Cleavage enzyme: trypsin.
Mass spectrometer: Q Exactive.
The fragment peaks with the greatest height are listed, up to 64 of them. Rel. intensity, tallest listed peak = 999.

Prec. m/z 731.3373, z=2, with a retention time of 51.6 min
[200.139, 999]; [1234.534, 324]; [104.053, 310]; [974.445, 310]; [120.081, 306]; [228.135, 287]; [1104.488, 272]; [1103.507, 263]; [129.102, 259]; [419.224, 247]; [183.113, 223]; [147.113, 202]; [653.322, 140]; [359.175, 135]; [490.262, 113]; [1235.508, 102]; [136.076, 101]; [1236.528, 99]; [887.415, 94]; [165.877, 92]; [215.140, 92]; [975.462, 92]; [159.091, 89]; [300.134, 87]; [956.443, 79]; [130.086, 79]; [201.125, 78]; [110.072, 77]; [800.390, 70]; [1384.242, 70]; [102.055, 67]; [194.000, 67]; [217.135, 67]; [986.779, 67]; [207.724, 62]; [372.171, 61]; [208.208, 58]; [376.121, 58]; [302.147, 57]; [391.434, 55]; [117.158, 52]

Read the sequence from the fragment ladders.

The uncharged mass of the precursor at m/z 731.3373 (2+) is 1460.660 Da.

With water plus a proton (19.018) as the starting point, the y ladder from the C-terminus reads:
y1 147.113: +128.095 = K
y ion 419.224: +272.111 = residues left unassigned
y ion 490.262: +71.038 = A
y ion 653.322: +163.060 = Y
y ion 800.390: +147.068 = F
y ion 887.415: +87.025 = S
y ion 974.445: +87.030 = S
y ion 1103.507: +129.062 = E
y ion 1234.534: +131.027 = M
Whole peptide (MH+) minus the last y ion: 227.13 = perhaps A + R, or L/I + N, or Q + V (order unknown)

b ladder as read from the N-terminus, with a proton (1.007) as the base:
b2 228.135: +227.128 = perhaps A + R, or L/I + N, or Q + V (order unknown)
b3 359.175: +131.040 = M

From these steps alone: [gap 227.128]MESSFYA[gap 272.111]K.

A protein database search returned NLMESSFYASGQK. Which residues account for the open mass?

NL weighs 227.127, for the gap of 227.128.
SGQ weighs 272.112, for the gap of 272.111.
The whole peptide comes to 1460.661 Da, against 1460.660 measured.

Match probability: 99%
Peak assignments:
102.055  imm(E)
104.053  imm(M)
120.081  imm(F)
129.102  y(1)-H2O
130.086  y(1)-NH3
136.076  imm(Y)
147.113  y(1)
200.139  a(2)
228.135  b(2)
359.175  b(3)
419.224  y(4)
490.262  y(5)
653.322  y(6)
800.390  y(7)
887.415  y(8)
956.443  y(9)-H2O
974.445  y(9)
1103.507  y(10)
1234.534  y(11)